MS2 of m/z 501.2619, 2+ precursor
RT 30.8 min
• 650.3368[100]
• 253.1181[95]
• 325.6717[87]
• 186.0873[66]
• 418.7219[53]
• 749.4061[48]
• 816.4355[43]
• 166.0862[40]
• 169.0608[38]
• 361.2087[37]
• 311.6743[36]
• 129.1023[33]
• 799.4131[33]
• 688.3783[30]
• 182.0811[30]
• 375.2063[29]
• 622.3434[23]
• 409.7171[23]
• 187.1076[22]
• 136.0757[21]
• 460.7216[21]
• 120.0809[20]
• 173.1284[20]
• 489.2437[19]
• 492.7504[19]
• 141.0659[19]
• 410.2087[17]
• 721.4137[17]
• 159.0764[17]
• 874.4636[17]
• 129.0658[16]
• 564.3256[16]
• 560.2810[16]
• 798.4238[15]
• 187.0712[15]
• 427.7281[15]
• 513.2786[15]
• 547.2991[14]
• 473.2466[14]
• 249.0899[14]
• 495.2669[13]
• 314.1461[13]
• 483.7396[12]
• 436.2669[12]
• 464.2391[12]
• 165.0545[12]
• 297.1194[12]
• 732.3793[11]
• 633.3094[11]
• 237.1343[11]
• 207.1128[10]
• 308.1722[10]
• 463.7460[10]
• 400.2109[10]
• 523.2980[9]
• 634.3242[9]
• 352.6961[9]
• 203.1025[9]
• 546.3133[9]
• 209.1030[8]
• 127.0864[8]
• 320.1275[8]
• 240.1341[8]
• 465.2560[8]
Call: GQQKAHVSF, high
Formula: C44H68N14O13
Error: +0.2 ppm
Matched intensity: 69%
Backbone bonds with an ion: 7 of 8
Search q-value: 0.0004
Source protein: Inter-alpha-trypsin inhibitor heavy chain H2 (ITIH2, P19823)
Protein positions: 243-251
Taxon: Homo sapiens
Order not shown by the fragments: G1-Q2
Peak labels: 650.3368 -> b(6), 253.1181 -> y(2), 325.6717 -> b(6) 2+, 186.0873 -> b(2), 418.7219 -> b(8) 2+, 749.4061 -> b(7), 816.4355 -> y(7), 166.0862 -> y(1), 169.0608 -> b(2)-NH3, 799.4131 -> y(7)-NH3, 688.3783 -> y(6), 375.2063 -> b(7) 2+, 622.3434 -> a(6), 409.7171 -> b(8)-H2O 2+, 187.1076 -> int. VS, 120.0809 -> immonium F, 489.2437 -> y(4), 492.7504 -> prec-NH3 2+, 410.2087 -> b(8)-NH3 2+, 721.4137 -> a(7), 560.2810 -> y(5), 798.4238 -> y(7)-H2O, 513.2786 -> b(5), 495.2669 -> b(5)-H2O, 314.1461 -> b(3), 436.2669 -> int. KAHV, 464.2391 -> y(8)-NH3 2+, 297.1194 -> b(3)-NH3, 732.3793 -> b(7)-NH3, 633.3094 -> b(6)-NH3, 237.1343 -> int. HV, 308.1722 -> int. AHV, 463.7460 -> y(8)-H2O 2+, 400.2109 -> y(7)-NH3 2+, 209.1030 -> int. AH, 465.2560 -> int. QKAH

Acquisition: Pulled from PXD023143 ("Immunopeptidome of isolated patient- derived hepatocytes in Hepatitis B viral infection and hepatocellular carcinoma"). The sample comes from Homo sapiens. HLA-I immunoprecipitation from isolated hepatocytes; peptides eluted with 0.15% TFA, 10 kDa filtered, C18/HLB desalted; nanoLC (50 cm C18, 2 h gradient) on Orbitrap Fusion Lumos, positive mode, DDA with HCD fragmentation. Conditions of this sample: extract: HLA-I bound peptides (immunoprecipitation). The peptides were analyzed without enzymatic digestion. Fragment spectra were generated by HCD and measured on Orbitrap Fusion Lumos.